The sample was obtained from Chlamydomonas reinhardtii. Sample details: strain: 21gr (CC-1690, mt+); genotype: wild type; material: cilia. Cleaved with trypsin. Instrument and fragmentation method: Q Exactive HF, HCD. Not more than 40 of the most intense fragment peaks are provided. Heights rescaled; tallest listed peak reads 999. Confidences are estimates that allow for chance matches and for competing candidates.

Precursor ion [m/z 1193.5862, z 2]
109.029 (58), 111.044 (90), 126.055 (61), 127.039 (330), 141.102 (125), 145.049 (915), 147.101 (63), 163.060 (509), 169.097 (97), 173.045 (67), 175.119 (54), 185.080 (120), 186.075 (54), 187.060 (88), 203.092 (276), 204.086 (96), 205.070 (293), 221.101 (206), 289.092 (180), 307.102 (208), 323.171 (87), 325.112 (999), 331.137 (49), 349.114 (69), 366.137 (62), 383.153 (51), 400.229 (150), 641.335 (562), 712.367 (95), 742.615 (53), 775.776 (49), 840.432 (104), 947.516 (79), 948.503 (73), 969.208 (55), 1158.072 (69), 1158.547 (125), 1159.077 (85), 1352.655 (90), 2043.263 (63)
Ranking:
- APPQQQQQQQQQQGAAPGSPQR (confidence 90%)
PTMs: none
Calculated mass: 2385.1534 Da
Precursor mass error: +1.9 ppm
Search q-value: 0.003
Precursor neutral mass: 2385.158 Da
Order taken from the database: P3-Q9, G14-A15, P17-S19, P20-Q21
Fragment annotation: 175.119: y1, 400.229: y3, 641.335: y6, 712.367: y7, 840.432: y9, 1352.655: y13, 1158.072: y21++, 169.097: b2, 141.102: a2